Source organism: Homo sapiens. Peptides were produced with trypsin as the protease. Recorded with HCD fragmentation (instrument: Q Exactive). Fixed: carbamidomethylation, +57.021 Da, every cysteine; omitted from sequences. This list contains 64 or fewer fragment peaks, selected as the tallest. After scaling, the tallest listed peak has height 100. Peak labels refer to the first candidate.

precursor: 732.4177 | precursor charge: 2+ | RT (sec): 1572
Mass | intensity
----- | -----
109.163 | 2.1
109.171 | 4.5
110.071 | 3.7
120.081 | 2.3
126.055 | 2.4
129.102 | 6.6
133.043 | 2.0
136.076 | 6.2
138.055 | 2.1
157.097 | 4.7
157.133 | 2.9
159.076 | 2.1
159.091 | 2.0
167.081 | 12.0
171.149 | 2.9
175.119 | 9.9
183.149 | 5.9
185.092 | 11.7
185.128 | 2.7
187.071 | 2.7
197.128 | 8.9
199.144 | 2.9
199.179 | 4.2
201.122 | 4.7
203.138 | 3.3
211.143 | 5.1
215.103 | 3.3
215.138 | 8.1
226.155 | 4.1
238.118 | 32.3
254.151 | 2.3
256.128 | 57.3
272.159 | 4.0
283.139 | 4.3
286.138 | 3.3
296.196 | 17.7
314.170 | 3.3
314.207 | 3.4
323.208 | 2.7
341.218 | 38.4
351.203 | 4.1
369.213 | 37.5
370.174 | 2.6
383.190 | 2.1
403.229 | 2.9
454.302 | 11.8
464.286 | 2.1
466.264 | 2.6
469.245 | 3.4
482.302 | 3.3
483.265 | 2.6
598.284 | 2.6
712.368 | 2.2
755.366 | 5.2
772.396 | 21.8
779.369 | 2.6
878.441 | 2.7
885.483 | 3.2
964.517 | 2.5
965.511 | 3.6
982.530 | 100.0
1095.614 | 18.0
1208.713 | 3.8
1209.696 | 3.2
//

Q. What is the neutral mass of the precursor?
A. Take the m/z, subtract 1.00728, multiply what remains by 2, and you get 1462.821 Da.

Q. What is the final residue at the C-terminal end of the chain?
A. Arginine (R).

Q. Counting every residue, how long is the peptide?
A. 14 residues.

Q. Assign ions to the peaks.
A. 175.12 = y1 +R | 403.23 = y3 +VE | 772.40 = y7 | 885.48 = y8 +L | 982.53 = y9 +P | 1095.61 = y10 +L | 185.09 = b2 +PS | 256.13 = b3 +A | 369.21 = b4 +I | 482.30 = b5 +L | 755.37 = y7-NH3 | 964.52 = y9-H2O | 965.51 = y9-NH3 | 167.08 = b2-H2O | 238.12 = b3-H2O | 351.20 = b4-H2O | 464.29 = b5-H2O | 157.10 = a2 | 341.22 = a4 | 454.30 = a5 | 157.13 = AI-CO internal | 159.08 = SA internal | 183.15 = LP-CO internal | 185.13 = AI internal | 211.14 = LP internal | 254.15 = SAI-H2O internal | 272.16 = SAI internal | 283.14 = PGQ internal | 370.17 = PGQS internal | 598.28 = PGQSVE internal

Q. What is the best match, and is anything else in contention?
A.
1. PSAILPLPGQSVER (99%)

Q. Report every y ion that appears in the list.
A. y1, y3, y7, y8, y9 and y10.

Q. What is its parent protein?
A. Inter-alpha-trypsin inhibitor heavy chain H4 (ITIH4, Q14624), residues 732 to 745.

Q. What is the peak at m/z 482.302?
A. The signal at m/z 482.302 is annotated b5: the first 5 residues (PSAIL), charge 1+.